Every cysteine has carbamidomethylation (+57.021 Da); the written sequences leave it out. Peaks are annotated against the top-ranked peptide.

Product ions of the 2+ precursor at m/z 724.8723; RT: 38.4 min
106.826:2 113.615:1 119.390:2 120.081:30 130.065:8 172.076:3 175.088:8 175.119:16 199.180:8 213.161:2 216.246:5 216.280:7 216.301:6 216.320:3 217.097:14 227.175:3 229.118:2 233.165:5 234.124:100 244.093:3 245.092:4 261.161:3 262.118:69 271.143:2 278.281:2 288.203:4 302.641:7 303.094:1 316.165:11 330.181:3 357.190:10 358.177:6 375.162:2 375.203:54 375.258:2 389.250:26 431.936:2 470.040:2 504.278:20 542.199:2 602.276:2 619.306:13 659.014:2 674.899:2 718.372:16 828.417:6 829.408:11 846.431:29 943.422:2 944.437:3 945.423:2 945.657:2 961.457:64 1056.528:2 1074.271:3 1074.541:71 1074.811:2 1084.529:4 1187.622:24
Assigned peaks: [(175.119, "y1 +R"), (288.203, "y2 +L"), (389.250, "y3 +T"), (504.278, "y4 +D"), (619.306, "y5 +D"), (718.372, "y6 +V"), (846.431, "y7 +Q"), (961.457, "y8 +D"), (1074.541, "y9 +I"), (1187.622, "y10 +I"), (262.118, "b2 +NF"), (375.203, "b3 +I"), (602.276, "y5-17"), (828.417, "y7-18"), (829.408, "y7-17"), (944.437, "y8-17"), (1056.528, "y9-18"), (245.092, "b2-17"), (357.190, "b3-18"), (358.177, "b3-17"), (234.124, "a2"), (199.180, "internal II-28"), (227.175, "internal II"), (229.118, "internal ID"), (233.165, "internal FI-28"), (244.093, "internal DQ"), (261.161, "internal FI"), (120.081, "imm F")]
Top hit: NFIIDQVDDTLR
Reliability: almost certain
Molecular formula: C63H101N17O22; Monoisotopic mass: 1447.7307 Da; Precursor mass error: -0.5 ppm; Share of listed intensity explained: 84%; Cleavages seen: 10 of 11; Source protein: Tegumental protein (EmuJ_000372400, A0A068XW45); Protein positions: 19-30; Protein's organism: Echinococcus multilocularis; Neutral mass: 1447.730 Da; Residues the ladder does not order: N1-F2

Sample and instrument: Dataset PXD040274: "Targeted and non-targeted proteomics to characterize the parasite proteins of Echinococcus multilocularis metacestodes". The origin of the sample is Echinococcus multilocularis. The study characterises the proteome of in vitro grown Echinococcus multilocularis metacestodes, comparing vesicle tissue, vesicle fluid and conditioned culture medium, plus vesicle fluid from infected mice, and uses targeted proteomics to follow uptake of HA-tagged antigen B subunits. Experimental condition: material: metacestode vesicle tissue; method: nanoLC C18, Q Exactive, data-dependent label-free. Protein cleavage by trypsin. These are HCD spectra.